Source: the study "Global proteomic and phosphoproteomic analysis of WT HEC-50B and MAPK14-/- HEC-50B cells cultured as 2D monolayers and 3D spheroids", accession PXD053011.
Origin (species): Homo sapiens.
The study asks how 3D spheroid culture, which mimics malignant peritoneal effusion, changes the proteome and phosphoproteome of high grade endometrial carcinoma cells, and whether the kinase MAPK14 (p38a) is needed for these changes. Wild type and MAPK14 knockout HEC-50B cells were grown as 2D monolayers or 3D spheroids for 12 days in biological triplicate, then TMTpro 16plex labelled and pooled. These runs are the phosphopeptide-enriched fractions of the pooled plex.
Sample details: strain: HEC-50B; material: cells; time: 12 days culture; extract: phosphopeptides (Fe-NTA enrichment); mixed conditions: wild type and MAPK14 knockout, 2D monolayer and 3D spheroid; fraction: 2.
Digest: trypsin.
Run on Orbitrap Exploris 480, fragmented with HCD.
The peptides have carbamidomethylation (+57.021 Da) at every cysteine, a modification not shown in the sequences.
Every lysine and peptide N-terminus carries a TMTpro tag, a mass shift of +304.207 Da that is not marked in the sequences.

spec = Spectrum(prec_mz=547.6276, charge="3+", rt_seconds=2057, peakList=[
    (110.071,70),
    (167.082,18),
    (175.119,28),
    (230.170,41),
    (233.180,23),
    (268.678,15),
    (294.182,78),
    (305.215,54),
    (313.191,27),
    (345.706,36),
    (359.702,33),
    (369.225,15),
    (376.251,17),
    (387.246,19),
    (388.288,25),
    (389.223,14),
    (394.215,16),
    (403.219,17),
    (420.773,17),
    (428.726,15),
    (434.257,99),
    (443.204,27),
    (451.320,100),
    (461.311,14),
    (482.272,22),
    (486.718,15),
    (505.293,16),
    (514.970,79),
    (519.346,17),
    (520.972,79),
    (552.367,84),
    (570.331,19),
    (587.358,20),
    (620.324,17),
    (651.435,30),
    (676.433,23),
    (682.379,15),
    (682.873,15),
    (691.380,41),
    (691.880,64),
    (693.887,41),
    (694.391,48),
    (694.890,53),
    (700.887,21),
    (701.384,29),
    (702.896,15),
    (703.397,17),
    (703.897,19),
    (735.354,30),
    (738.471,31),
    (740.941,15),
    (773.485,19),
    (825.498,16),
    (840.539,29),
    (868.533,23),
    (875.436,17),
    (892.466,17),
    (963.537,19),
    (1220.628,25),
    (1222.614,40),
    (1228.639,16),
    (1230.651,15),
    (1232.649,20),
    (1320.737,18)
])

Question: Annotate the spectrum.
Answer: 451.320 [y1 +K]; 552.367 [y2 +T]; 651.435 [y3 +V]; 738.471 [y4 +S]; 825.498 [y5 +S]; 461.311 [b1 +R]; 587.358 [b3-H3PO4]; 294.182 [b3-H3PO4^2]; 359.702 [b4-H3PO4^2]; 403.219 [b5-H3PO4^2]; 443.204 [b5-H2O^2]; 892.466 [b6-H3PO4]; 486.718 [b6-H2O^2]; 514.970 [precursor-H3PO4^3]; 305.215 [tag ion]

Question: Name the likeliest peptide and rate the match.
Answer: RGS[+79.9663]MSSVTK (prob. 99%)

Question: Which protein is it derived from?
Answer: Semaphorin-6A (SEMA6A, Q9H2E6), residues 696 to 704.